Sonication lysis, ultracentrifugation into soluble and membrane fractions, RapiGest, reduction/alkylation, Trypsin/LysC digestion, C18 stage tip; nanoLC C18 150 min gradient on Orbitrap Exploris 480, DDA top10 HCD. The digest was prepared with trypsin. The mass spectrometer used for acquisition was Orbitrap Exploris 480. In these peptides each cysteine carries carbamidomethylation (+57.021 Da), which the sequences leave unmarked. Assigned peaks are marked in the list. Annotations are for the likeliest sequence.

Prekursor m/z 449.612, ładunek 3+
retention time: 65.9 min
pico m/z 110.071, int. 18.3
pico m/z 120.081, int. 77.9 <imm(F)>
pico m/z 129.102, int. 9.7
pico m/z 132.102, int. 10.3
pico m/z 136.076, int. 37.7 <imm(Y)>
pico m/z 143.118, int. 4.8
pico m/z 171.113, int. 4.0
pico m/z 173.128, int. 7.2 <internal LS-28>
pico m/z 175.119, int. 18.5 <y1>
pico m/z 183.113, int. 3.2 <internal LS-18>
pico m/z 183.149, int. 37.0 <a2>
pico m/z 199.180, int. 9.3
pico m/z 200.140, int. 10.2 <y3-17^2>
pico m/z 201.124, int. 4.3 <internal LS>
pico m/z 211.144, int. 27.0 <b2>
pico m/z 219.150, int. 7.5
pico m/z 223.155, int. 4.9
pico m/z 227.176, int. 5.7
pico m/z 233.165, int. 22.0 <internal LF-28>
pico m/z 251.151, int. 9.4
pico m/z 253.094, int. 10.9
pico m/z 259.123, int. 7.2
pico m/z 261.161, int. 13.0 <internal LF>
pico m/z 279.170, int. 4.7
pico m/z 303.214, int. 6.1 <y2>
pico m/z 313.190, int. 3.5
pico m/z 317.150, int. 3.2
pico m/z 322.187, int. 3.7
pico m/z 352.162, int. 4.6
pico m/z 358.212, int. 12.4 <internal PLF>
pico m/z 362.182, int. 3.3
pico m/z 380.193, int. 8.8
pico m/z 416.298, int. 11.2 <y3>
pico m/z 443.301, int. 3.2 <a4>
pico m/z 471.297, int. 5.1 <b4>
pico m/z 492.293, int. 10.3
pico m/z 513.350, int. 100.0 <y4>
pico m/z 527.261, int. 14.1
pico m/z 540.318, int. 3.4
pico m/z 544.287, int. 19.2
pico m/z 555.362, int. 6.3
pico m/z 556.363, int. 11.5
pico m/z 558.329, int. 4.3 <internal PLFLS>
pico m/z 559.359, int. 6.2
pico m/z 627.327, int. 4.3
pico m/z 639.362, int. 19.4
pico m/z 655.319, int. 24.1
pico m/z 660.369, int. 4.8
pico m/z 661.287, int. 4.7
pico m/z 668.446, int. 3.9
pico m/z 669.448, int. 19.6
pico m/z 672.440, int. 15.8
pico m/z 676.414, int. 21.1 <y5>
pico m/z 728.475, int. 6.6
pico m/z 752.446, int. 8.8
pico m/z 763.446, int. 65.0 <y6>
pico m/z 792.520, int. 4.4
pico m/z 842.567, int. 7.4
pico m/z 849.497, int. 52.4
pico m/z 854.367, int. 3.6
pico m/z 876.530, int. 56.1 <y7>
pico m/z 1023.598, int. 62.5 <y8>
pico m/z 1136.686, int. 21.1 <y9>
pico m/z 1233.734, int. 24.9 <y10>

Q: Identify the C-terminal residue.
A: Arginine, symbol R.

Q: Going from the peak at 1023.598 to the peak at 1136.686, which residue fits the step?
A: Observed 113.088, residue mass 113.084, matched to leucine or isoleucine (L/I).

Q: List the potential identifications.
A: LPLFLSYPIKR, probability 99%